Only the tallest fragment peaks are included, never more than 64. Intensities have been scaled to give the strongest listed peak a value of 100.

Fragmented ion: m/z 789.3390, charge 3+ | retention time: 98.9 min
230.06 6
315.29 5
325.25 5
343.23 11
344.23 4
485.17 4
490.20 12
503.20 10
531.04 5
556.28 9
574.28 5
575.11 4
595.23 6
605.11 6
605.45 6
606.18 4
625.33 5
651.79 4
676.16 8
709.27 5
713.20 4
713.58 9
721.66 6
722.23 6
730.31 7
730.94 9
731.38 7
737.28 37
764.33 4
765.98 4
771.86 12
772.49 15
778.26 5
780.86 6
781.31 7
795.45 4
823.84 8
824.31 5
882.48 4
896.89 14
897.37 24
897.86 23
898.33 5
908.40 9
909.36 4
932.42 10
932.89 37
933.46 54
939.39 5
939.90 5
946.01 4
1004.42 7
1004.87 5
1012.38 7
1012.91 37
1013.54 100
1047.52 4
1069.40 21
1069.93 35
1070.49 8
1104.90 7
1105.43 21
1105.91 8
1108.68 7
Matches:
1. SAALC(cam)AFDDILEHC(cam)SADGGSNR (0.99)
Modified residues: carbamidomethylation on C5 and carbamidomethylation on C14; Chemical formula: C95H148N30O37S2; Mass error: -4.7 ppm; Intensity explained: 37%; Bonds covered: 10 of 21; From protein: Importin N-terminal domain-containing protein (AB1Y20_006547, A0AB34J0Z6); Residues: 1107-1128; Precursor neutral mass: 2364.995 Da
Annotation:
b3	230.06
b4-H2O	325.25
b4	343.23
b5-H2O	485.17
y5	490.20
b5	503.20
b6-H2O	556.28
b6	574.28
y11++	595.23
y6	605.11
y12++	651.79
y7	676.16
b13-H2O++	713.58
y14++	765.98
y16++	897.37
y17++	932.89
b9-H2O	933.46
y18++	1012.91
y19++	1069.40

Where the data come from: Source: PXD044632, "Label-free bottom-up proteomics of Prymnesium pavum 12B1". Species: Prymnesium parvum. Sample details: strain: 12B1; material: lyophilized cell pellet; extract: tryptic peptides (urea/SDS lysate). Protease for the digest: trypsin. Mass spectrometer: Orbitrap Fusion. Fragmentation method: CID. The fragment scans are low resolution (about ±0.5 m/z).